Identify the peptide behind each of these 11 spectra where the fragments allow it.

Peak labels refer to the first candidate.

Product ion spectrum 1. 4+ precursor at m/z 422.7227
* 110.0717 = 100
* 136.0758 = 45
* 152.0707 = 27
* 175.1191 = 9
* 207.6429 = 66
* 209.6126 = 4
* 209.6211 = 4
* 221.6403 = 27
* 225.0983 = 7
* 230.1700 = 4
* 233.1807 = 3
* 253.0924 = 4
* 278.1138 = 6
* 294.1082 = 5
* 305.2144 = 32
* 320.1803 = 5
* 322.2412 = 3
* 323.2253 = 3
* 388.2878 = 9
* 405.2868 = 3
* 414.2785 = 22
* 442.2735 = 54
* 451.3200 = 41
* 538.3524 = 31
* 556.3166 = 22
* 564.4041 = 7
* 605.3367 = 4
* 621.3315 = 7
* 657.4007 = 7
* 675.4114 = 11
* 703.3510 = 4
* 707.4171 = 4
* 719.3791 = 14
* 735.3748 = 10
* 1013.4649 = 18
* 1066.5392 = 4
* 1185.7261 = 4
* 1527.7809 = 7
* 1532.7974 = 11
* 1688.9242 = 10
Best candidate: not identified
Neutral mass: 1686.862 Da

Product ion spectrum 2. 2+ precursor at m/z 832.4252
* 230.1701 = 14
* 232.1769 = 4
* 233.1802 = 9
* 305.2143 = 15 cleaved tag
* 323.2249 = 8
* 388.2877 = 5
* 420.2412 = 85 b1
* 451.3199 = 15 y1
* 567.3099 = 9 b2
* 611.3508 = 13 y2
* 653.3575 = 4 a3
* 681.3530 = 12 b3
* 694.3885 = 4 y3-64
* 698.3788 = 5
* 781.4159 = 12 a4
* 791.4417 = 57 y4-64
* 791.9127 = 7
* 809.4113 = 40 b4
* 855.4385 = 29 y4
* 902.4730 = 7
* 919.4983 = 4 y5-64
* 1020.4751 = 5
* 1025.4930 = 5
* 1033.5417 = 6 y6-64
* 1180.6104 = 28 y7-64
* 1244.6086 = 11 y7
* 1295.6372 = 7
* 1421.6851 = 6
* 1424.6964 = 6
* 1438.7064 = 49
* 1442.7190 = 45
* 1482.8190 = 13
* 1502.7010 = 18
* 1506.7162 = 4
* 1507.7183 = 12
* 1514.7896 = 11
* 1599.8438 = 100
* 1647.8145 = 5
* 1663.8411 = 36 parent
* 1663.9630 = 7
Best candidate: [+304.2071]-N[+0.9840]FNQPM[+15.9949]C[+57.0215]K[+304.2071] - fairly confident / [+304.2071]-N[+0.9840]FNQP[+15.9949]MC[+57.0215]K[+304.2071] - doubtful
The fragments leave the site open.
PTMs: a TMTpro tag on the N-terminus, deamidation on N1, oxidation on M6, carbamidomethylation on C7 and a TMTpro tag on K8
Molecular formula: C59[13C]14H116N14[15N]4O21S2
Source protein: Succinyl-CoA:3-ketoacid-coenzyme A transferase (OXCT1, A0A9F2KWL1)
Protein's organism: Python bivittatus
Neutral mass: 1662.836 Da
Residues whose order the peaks leave open: P5-M6

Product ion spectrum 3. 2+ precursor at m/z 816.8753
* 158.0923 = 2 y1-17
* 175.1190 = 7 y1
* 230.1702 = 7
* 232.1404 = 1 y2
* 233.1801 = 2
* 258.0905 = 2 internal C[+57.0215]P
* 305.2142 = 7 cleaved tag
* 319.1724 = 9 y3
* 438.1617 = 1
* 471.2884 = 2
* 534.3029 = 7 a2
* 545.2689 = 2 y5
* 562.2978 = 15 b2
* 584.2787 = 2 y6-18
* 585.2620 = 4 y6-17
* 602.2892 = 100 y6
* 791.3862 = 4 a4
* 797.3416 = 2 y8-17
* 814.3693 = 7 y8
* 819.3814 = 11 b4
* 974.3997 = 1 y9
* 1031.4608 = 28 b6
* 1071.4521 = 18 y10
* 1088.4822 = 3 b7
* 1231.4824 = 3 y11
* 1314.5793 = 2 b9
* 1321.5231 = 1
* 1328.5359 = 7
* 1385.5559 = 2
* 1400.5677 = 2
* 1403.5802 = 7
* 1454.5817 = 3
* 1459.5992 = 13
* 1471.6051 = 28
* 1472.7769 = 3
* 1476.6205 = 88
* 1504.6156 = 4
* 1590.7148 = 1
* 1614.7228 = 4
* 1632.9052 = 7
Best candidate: [+304.2071]-PC[+57.0215]PC[+57.0215]PDGPESGR - confident
PTMs: a TMTpro tag on the N-terminus, carbamidomethylation on C2 and carbamidomethylation on C4
Molecular formula: C60[13C]7H106N18[15N]2O23S2
Source protein: Laminin subunit beta-1 isoform X1 (LAMB1, A0A9F2N2G9)
Protein's organism: Python bivittatus
Neutral mass: 1631.736 Da
Residues whose order the peaks leave open: P5-D6, P8-E9

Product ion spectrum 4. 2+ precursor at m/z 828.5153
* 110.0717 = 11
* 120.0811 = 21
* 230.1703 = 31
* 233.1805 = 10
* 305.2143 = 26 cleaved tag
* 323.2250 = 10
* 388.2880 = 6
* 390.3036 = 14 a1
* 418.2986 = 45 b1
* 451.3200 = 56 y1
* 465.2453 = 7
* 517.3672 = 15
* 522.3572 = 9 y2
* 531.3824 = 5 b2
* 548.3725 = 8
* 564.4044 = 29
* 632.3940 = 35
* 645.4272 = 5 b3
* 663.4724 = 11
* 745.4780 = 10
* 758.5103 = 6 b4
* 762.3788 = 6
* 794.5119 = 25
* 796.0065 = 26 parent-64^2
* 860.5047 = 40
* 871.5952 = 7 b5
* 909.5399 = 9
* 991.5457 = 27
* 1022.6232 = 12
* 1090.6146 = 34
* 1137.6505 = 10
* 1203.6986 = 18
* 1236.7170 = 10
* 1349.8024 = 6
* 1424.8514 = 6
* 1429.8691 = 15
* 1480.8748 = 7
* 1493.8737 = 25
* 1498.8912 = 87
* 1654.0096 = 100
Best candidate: [+304.2071]-LLNLLM[+15.9949]DAK[+304.2071] selected as M+1 - fairly confident
PTMs: a TMTpro tag on the N-terminus, oxidation on M6 and a TMTpro tag on K9
Molecular formula: C62[13C]14H133N13[15N]4O20S
Source protein: Rho GTPase-activating protein 10 (ARHGAP10, A0A9F3VZ58)
Protein's organism: Python bivittatus
Neutral mass: 1655.016 Da (M+1 peak)
Residues whose order the peaks leave open: M6-D7

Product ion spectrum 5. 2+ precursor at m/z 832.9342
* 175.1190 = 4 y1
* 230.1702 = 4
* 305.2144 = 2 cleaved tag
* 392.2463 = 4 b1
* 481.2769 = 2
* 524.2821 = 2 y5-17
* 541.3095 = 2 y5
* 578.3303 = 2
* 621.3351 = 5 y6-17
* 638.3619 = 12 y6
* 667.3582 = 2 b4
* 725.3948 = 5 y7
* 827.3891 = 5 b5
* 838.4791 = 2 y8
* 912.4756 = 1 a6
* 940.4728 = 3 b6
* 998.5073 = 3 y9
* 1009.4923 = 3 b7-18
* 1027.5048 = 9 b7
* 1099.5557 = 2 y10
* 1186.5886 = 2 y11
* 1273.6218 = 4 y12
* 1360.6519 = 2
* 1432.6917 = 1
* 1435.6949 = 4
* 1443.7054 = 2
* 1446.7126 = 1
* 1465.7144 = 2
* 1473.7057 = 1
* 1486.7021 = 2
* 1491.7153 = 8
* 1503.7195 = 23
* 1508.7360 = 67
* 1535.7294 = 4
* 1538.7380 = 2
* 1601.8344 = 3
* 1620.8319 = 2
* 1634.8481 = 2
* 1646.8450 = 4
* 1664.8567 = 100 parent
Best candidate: [+304.2071]-SSSTC[+57.0215]ISPPPATR - confident
PTMs: a TMTpro tag on the N-terminus and carbamidomethylation on C5
Molecular formula: C63[13C]7H118N18[15N]2O24S
Source protein: Sorbin and SH3 domain-containing protein 2 isoform X1 (SORBS2, A0A9F5MUI1)
Protein's organism: Python bivittatus
Neutral mass: 1663.854 Da
Residues whose order the peaks leave open: P9-T12

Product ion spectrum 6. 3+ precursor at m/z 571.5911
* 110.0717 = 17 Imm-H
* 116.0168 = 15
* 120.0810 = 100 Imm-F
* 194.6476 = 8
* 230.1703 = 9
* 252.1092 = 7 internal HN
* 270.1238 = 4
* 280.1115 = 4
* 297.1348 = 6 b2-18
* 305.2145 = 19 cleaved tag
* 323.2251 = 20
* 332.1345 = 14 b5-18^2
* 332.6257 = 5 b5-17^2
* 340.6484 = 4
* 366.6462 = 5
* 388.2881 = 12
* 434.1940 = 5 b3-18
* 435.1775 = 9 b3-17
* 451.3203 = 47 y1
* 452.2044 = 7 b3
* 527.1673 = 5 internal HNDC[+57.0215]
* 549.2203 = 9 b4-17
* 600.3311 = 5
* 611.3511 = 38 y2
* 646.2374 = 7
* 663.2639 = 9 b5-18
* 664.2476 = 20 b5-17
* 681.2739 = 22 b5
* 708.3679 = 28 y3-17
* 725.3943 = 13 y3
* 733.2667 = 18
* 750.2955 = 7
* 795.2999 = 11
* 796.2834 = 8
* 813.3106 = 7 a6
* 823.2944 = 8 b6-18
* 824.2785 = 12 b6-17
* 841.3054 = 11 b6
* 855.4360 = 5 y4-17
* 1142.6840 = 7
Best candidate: QWHNDC[+57.0215]FNC[+57.0215]K[+304.2071] - confident
PTMs: carbamidomethylation on C6, carbamidomethylation on C9 and a TMTpro tag on K10
Molecular formula: C67[13C]7H106N20[15N]2O21S2
Source protein: Four and a half LIM domains protein 2 (FHL2, A0A9F2R1F9)
Protein's organism: Python bivittatus
Neutral mass: 1711.751 Da
Residues whose order the peaks leave open: Q1-H3, N4-D5

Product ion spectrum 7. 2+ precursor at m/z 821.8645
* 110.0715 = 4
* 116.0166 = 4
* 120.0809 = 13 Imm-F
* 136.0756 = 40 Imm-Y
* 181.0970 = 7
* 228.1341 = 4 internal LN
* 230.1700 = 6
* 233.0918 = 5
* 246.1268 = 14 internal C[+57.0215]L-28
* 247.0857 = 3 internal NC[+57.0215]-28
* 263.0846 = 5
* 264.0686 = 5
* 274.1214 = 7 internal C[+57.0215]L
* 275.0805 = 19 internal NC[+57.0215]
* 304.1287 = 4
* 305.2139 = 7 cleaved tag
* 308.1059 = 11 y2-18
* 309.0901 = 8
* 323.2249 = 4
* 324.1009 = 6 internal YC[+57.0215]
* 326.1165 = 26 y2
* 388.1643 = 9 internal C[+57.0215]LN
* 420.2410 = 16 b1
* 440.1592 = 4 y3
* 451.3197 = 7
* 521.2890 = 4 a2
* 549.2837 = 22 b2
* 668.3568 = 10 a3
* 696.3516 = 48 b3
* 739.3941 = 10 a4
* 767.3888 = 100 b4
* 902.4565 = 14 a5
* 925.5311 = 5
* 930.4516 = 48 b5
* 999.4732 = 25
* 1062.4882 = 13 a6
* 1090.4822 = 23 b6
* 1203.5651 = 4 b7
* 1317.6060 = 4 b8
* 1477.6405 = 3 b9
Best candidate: [+304.2071]-DEFAYC[+57.0215]LNC[+57.0215]F - confident
PTMs: a TMTpro tag on the N-terminus, carbamidomethylation on C6 and carbamidomethylation on C9
Molecular formula: C67[13C]7H104N14[15N]2O22S2
Source protein: Four and a half LIM domains protein 2 (FHL2, A0A9F2R1F9)
Protein's organism: Python bivittatus
Neutral mass: 1641.714 Da
Residues whose order the peaks leave open: none

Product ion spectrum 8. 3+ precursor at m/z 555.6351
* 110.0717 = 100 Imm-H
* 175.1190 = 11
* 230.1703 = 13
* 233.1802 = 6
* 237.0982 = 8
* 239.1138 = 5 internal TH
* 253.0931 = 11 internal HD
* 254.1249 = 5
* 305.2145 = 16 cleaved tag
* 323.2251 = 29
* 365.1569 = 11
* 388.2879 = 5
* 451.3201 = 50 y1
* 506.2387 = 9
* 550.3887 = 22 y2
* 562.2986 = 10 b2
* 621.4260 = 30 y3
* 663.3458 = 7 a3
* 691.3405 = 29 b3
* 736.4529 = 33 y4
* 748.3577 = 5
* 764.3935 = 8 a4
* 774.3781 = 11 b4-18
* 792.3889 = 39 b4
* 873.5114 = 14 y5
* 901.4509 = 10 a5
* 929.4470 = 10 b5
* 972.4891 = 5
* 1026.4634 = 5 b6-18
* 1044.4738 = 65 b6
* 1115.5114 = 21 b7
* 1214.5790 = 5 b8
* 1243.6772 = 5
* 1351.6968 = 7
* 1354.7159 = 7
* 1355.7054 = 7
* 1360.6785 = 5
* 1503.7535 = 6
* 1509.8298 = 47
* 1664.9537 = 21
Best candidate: [+304.2071]-PC[+57.0215]ETHDAVK[+304.2071] - confident
PTMs: a TMTpro tag on the N-terminus, carbamidomethylation on C2 and a TMTpro tag on K9
Molecular formula: C59[13C]14H119N15[15N]4O22S
Source protein: Titin (TTN, A0A9F5I8Y1)
Protein's organism: Python bivittatus
Neutral mass: 1663.883 Da
Residues whose order the peaks leave open: P1-C2

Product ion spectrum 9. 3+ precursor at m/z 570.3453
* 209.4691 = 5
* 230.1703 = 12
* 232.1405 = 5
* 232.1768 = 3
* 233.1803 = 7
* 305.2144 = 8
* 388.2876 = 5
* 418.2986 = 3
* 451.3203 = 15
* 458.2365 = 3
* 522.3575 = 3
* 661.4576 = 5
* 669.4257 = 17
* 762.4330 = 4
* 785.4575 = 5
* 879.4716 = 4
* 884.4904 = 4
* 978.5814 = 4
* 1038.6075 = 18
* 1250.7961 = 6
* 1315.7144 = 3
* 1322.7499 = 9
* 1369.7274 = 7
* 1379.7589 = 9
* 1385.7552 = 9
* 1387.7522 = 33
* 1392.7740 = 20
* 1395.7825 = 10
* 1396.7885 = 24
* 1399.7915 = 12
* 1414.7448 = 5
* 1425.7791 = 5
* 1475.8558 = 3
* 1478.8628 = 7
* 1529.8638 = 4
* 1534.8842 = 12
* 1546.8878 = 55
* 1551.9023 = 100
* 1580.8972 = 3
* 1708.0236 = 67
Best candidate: no reliable match
Neutral mass: 1708.014 Da

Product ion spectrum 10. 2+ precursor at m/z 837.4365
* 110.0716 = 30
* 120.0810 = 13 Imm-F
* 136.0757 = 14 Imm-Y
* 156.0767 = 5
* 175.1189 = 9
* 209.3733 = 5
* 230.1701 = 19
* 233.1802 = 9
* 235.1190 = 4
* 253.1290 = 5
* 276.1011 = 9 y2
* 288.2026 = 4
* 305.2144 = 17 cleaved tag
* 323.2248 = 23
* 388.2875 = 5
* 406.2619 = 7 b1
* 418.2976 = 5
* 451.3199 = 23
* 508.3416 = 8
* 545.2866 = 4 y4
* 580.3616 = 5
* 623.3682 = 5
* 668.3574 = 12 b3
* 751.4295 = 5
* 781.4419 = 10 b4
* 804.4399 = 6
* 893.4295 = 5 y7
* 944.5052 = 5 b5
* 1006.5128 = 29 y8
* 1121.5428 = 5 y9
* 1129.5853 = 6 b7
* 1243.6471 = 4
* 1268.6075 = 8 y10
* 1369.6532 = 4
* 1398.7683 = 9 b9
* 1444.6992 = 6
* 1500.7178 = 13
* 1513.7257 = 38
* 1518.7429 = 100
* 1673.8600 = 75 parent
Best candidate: [+304.2071]-TFDLYANIRPC[+57.0215] - confident
PTMs: a TMTpro tag on the N-terminus and carbamidomethylation on C11
Molecular formula: C69[13C]7H117N17[15N]2O21S
Source protein: Isocitrate dehydrogenase [NAD] subunit, mitochondrial (IDH3A, A0A9F3QTZ4)
Protein's organism: Python bivittatus
Neutral mass: 1672.858 Da
Residues whose order the peaks leave open: A6-N7, I8-R9, P10-C11

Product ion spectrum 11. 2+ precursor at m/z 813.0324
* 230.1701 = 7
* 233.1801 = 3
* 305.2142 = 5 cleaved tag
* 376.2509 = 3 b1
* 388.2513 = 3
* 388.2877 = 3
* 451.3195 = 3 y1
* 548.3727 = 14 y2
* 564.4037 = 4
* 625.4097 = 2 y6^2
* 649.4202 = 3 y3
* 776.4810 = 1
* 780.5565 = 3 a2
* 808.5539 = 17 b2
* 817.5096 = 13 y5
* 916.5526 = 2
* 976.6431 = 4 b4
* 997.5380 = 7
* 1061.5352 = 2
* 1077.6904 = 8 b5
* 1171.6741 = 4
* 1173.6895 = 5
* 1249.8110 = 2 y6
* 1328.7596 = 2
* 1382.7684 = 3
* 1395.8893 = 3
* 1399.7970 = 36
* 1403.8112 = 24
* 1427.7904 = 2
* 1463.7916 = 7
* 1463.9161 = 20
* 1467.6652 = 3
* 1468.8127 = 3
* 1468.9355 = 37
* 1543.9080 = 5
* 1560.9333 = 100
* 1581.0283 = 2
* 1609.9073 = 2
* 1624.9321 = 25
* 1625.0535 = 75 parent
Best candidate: [+304.2071]-AK[+304.2071]PATPK[+304.2071] - confident
PTMs: a TMTpro tag on the N-terminus, a TMTpro tag on K2 and a TMTpro tag on K7
Molecular formula: C56[13C]21H132N12[15N]6O18
Source protein: Microtubule-associated protein (MAP4, A0A9F5IVT9)
Protein's organism: Python bivittatus
Neutral mass: 1624.050 Da
Residues whose order the peaks leave open: P3-A4

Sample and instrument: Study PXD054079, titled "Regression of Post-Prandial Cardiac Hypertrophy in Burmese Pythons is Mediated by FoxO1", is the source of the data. Species: Python bivittatus. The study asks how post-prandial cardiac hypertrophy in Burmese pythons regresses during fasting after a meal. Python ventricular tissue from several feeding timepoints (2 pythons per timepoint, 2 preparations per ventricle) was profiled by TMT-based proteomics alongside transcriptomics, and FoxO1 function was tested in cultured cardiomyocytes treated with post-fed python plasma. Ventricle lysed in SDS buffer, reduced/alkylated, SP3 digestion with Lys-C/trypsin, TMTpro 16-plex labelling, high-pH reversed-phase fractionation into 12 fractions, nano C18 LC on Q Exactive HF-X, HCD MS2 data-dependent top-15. Peptides were generated by digestion with trypsin. The instrument in this experiment was Q Exactive HF-X. The software merged each recognised isotope cluster into one peak at charge 1.